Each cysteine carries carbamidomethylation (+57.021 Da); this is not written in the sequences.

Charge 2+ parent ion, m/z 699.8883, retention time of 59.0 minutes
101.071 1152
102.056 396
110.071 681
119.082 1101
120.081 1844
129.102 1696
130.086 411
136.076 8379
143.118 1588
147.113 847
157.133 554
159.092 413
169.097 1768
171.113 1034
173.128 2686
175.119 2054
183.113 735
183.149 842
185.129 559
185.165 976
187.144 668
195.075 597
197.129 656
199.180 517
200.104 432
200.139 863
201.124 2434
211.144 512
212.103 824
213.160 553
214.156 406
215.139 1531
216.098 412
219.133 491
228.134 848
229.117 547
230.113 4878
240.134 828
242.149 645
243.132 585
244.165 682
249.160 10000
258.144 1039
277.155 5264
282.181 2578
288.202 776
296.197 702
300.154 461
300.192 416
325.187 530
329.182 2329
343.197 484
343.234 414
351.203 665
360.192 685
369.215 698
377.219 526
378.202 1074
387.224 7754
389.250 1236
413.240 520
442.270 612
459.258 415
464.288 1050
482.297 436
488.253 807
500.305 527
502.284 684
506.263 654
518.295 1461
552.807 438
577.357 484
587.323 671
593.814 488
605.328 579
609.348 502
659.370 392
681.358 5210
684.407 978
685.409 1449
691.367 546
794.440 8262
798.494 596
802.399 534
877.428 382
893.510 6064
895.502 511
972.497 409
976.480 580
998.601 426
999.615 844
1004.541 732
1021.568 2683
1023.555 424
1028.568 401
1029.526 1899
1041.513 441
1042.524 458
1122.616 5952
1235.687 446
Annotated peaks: y1 (175.119), y2 (288.202), y3 (389.250), y4 (518.295), y5 (681.358), y6 (794.440), y7 (893.510), y8 (1021.568), y9 (1122.616), b2 (277.155), b3 (378.202), b4 (506.263), b5 (605.328), y8-NH3 (1004.541), y8-H2O 2+ (502.284), y9-H2O 2+ (552.807), y10-H2O 2+ (609.348), b3-H2O (360.192), b4-H2O (488.253), b5-H2O (587.323), a2 (249.160), precursor-NH3 2+ (691.367), VI-CO internal (185.165), LT-CO internal (187.144), LT-H2O internal (197.129), QV-CO internal (200.139), TQ-H2O internal (212.103), VI internal (213.160), LT internal (215.139), QV internal (228.134), TQ internal (230.113), LTQ-H2O internal (325.187), TQV internal (329.182), LTQ internal (343.197), Imm-Q (101.071), Imm-E (102.056), Imm-Y (136.076)
Sequences that fit:
1) YLTQVIYETLR (prob. 0.99)
Theoretical neutral mass: 1397.7555 Da
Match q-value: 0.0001
Protein match: Cytochrome P450 (PSYICH_LOCUS11679, A0A9P0D363)
Species: Psylliodes chrysocephalus

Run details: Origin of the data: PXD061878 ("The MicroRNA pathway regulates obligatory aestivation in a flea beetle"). The specimen is from Psylliodes chrysocephalus. Sample conditions: material: whole body, adult females (pool of 4). The peptides result from digestion with trypsin. Acquisition details: instrument Q Exactive, fragmentation HCD.